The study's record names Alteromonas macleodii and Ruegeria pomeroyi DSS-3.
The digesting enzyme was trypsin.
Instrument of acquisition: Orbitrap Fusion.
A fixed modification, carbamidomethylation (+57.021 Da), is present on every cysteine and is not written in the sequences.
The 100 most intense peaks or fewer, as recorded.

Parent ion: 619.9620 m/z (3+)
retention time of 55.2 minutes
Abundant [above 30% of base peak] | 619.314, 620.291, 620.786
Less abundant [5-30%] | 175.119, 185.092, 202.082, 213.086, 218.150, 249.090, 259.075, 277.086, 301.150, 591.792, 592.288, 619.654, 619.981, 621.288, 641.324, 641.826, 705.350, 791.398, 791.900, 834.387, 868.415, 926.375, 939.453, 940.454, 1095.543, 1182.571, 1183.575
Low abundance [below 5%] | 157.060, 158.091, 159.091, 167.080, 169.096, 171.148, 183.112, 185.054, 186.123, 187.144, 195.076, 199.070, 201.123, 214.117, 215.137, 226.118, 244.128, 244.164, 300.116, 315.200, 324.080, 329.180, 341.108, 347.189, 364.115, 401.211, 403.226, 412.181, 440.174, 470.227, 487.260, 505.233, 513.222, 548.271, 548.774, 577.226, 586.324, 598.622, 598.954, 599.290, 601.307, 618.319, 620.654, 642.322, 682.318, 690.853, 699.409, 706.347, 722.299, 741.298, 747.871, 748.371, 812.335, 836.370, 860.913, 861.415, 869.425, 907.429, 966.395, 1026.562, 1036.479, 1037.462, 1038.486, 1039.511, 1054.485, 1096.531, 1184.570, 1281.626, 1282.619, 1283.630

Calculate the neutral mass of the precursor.
1856.864 Da, obtained as 3 × (m/z − 1.00728).

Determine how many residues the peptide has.
It contains 17 residues.

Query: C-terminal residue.
Residue: lysine (K).

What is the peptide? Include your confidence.
M(ox)ESNVVSGVAYSRDEAK
Estimated confidence: very high

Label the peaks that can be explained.
y8 939.45, y11 1182.57, y11^2 591.79, y6 705.35, b2 277.09, internal SN 202.08, y5-17^2 301.15, y11 iso1 1183.58, y12^2 641.32, a2 249.09, y2 218.15, y12^2 iso1 641.83, y10 1095.54, y7 868.42, y8 iso1 940.45, y15^2 791.40, b2-18 259.08, y15^2 iso1 791.90, b2-64 213.09, internal NV-28 186.12, y12 1281.63, precursor-64^3 598.62, b5 577.23, y12 iso1 1282.62, y6 iso1 706.35, y11 iso2 1184.57, y8^2 470.23, internal NV 214.12, y3 347.19, y12 iso2 1283.63, y13^2 690.85, b3 364.12, precursor-64^3 iso2 599.29, internal VSG 244.13, y3-18 329.18, precursor-64^3 iso1 598.95, y2-17 201.12, y7 iso1 869.43, b3-64 300.12, y12^2 iso2 642.32, y10^2 548.27, b15-17^2 812.34, y10^2 iso1 548.77, y5 618.32, y14^2 747.87, internal VSG-18 226.12

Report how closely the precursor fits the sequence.
With a calculated m/z of 619.9598, the error comes to +3.6 ppm.

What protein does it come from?
Aspartokinase (SPO3035, Q5LP17, Ruegeria pomeroyi), residues 251 to 267.

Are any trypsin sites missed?
Yes; the enzyme missed 1, after R13.

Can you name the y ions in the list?
y2, y3, y5, y6, y7, y8, y10, y11, y12, y13, y14 and y15.